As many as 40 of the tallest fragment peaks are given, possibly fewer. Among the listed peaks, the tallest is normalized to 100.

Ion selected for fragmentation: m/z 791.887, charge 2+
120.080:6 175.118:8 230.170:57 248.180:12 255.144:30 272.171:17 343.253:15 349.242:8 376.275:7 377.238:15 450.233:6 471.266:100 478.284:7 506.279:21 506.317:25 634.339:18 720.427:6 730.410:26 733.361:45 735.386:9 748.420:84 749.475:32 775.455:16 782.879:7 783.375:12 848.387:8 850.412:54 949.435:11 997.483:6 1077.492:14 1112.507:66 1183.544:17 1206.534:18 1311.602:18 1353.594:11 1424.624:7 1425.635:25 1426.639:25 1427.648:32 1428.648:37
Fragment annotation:
m/z 175.118: y1
m/z 272.171: y2
m/z 471.266: y4
m/z 733.361: y6
m/z 848.387: y7
m/z 949.435: y8
m/z 1077.492: y9
m/z 1206.534: y10
m/z 377.238: b1
m/z 506.279: b2
m/z 634.339: b3
m/z 735.386: b4
m/z 850.412: b5
m/z 997.483: b6
m/z 1112.507: b7
m/z 1183.544: b8
m/z 1311.602: b9
m/z 255.144: y2-NH3
m/z 349.242: a1
m/z 478.284: a2
m/z 782.879: p-H2O++
m/z 783.375: p-NH3++
m/z 120.080: immonium F
m/z 230.170: tag ion
Interpretation: [TMT6plex]-FEQTDFDAQPR
Confidence: 99%
Modified residues: a TMT 6/10/11-plex tag on the N-terminus
Cleavages seen: 10 of 10
Taxon: Chaetomium thermophilum
Measured neutral mass: 1581.759 Da
Stretches of unproven order: none

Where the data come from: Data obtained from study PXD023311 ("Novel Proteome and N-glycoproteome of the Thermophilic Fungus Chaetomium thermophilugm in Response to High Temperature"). The analysed material came from Thermochaetoides thermophila. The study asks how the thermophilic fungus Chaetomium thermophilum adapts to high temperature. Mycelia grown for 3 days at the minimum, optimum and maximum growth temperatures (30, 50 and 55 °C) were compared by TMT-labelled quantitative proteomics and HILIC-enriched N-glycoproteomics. The sample: strain: CGMCC 3.17990; material: mycelium; medium: CCM medium; time: 3 days growth; temperature: 30, 50 and 55 °C mixed in one TMT set; fraction: 5. Digestion enzyme: trypsin. Instrument: Q Exactive Plus, HCD.